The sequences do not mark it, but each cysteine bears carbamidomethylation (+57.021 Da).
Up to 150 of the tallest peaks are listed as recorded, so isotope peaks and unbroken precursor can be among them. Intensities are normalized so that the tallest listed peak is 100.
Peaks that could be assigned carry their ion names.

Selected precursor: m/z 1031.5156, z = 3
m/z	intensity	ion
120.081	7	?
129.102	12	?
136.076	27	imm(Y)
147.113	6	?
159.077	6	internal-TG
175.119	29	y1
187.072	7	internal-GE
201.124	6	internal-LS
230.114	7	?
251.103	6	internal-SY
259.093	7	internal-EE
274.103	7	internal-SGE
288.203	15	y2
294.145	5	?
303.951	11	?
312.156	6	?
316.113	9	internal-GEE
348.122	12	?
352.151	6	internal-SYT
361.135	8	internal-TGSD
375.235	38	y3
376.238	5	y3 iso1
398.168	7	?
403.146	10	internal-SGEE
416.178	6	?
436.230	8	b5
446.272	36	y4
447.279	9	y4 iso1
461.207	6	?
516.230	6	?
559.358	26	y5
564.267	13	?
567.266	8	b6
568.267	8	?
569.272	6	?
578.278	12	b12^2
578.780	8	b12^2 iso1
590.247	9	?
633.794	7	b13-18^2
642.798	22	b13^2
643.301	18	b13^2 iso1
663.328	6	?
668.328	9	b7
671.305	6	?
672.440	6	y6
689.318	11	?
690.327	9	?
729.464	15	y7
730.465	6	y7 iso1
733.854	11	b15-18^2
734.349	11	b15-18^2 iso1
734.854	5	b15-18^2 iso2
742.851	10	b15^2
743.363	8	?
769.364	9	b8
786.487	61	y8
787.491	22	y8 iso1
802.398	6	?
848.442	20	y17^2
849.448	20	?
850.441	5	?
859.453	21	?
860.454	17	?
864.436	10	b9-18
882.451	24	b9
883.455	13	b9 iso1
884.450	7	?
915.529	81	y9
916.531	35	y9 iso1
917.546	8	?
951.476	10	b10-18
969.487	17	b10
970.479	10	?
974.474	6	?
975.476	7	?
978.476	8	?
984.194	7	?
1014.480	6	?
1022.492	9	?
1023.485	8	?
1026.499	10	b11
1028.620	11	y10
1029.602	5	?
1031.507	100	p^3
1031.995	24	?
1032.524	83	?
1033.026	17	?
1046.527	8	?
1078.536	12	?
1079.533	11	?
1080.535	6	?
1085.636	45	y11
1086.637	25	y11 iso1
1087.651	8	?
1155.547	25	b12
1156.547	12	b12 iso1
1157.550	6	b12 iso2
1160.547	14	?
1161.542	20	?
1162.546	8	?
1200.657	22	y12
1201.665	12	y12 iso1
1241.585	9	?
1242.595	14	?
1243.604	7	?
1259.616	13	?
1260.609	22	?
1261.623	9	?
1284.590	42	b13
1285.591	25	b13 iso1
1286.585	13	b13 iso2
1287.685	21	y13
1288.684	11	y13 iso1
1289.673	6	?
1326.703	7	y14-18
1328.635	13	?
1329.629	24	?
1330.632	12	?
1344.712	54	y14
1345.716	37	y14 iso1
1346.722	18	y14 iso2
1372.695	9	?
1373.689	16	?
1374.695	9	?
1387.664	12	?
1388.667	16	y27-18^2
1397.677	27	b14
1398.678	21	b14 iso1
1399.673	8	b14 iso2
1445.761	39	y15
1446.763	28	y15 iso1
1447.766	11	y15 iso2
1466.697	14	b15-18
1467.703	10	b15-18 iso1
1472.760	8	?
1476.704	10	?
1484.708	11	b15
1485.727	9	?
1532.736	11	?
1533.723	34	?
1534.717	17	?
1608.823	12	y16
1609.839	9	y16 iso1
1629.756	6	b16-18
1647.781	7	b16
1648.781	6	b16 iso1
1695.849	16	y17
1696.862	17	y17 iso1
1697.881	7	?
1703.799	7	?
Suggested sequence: ALGGHMTTLSGEEISYTGSDGIEGGLLASIR
ID confidence: 99%
Mods: none
Theoretical neutral mass: 3091.5132 Da
Intensity explained: 65%
Bonds covered: 26 of 30
Protein's organism: Homo sapiens
Measured neutral mass: 3091.525 Da
Order taken from the database: A1-H5

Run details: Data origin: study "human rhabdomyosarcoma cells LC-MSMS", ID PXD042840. The biological source of the sample is Homo sapiens. Recorded for this sample: run type: blank. Enzyme: trypsin. These are HCD spectra acquired on Q Exactive HF.